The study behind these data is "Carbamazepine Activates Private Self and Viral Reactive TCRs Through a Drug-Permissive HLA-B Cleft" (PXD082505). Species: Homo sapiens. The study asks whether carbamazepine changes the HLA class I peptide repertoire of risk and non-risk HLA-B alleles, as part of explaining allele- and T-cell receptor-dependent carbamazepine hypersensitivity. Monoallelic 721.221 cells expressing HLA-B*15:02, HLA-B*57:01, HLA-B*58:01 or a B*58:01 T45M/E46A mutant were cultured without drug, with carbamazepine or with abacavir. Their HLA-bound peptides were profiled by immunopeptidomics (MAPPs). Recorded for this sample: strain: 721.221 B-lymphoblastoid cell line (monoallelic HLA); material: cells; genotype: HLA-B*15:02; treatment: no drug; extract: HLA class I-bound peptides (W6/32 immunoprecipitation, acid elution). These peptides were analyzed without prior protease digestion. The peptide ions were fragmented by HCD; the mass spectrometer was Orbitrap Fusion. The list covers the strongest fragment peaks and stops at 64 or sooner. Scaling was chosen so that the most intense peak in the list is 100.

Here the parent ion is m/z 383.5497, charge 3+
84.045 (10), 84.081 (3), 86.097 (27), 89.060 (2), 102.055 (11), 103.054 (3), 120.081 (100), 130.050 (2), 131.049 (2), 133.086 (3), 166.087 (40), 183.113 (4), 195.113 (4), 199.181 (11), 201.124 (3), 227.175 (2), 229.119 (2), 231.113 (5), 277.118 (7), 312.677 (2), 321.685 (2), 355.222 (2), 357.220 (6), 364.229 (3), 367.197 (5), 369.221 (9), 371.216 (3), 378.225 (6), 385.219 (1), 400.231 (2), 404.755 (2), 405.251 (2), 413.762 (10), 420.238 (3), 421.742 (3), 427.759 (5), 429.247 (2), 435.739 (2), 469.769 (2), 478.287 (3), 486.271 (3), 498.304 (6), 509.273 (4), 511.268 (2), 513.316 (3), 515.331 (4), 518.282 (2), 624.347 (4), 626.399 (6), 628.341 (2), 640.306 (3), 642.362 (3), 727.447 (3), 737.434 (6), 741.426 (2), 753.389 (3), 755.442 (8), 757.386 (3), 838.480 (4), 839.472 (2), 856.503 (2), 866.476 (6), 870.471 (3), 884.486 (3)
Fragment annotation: 84.05 imm. E-18 | 84.08 imm. K-17 | 86.10 imm. L/I | 102.06 imm. E | 120.08 imm. F | 166.09 y1 | 199.18 a2 | 201.12 internal-EV-28 | 227.18 b2 | 229.12 internal-EV | 277.12 y2-18 | 369.22 b6-18^2 | 378.23 b6^2 | 385.22 internal-IRD | 400.23 internal-RDK | 427.76 b7^2 | 498.30 b4 | 509.27 y8-18^2 | 513.32 internal-IRDK | 518.28 y8^2 | 626.40 b5 | 727.45 a6 | 737.43 b6-18 | 755.44 b6
Top hit: LIRDKEVEF, almost certain, 99%
Elemental formula: C52H85N13O16; Matched intensity: 69%; Bonds covered: 7 of 8; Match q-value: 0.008; Organism: Homo sapiens; Neutral mass: 1147.627 Da